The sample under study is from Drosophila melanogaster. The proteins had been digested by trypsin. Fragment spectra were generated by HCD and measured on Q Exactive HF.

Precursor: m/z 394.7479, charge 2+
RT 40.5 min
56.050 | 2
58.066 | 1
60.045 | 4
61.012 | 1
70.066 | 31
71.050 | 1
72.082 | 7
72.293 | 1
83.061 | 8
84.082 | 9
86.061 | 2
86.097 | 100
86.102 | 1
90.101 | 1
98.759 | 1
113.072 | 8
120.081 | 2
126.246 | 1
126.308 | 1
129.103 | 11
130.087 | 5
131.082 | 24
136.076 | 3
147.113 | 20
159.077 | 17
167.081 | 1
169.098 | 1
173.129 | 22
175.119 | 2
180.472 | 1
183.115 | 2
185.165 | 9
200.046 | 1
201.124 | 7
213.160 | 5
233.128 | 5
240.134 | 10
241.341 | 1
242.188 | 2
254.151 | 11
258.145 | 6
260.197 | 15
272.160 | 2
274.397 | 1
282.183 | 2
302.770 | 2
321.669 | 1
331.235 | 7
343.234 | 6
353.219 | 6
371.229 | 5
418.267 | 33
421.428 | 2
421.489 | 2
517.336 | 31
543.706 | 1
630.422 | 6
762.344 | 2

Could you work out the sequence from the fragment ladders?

From precursor m/z 394.7479 and charge 2+, the neutral mass comes to 787.481 Da.

Take water plus a proton (19.018) as the start and read the y series from the C-terminus:
y1 147.113: +128.095 = K
y2 260.197: +113.084 = L/I
y3 331.235: +71.038 = A
y4 418.267: +87.032 = S
y5 517.336: +99.069 = V
y6 630.422: +113.086 = L/I
End of the y ladder to MH+: 158.07 = a gap that may be A + S, or G + T (this step gives no order)

b series, read from the N-terminus, beginning at a proton (1.007):
b2 159.077: +158.070 = a gap that may be A + S, or G + T (this step gives no order)
b3 272.160: +113.083 = L/I
b4 371.229: +99.069 = V

The steps fix <158.070>LVSALK, where a mass stands for residues that they leave open. L = Leu or Ile.

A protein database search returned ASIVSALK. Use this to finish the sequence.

158.070 Da is AS, whose residues add up to 158.069.
Whole peptide: calculated 787.480 Da, measured 787.481.

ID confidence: 0.99
What each peak is: {"L/I immonium": 86.10, "y4": 418.27, "y5": 517.34, "a2": 131.08, "y1": 147.11, "b2": 159.08, "y2": 260.20, "y1-18": 129.10, "b3-18": 254.15, "internal VSA-18": 240.13, "internal IV-28": 185.17, "K-17 immonium": 84.08, "y4-17^2": 201.12, "y3": 331.24, "V immonium": 72.08, "b4-18": 353.22, "internal VSA": 258.15, "y6": 630.42, "a4": 343.23, "internal IV": 213.16, "y1-17": 130.09, "b4": 371.23, "S immonium": 60.05, "b3": 272.16, "y2-18": 242.19}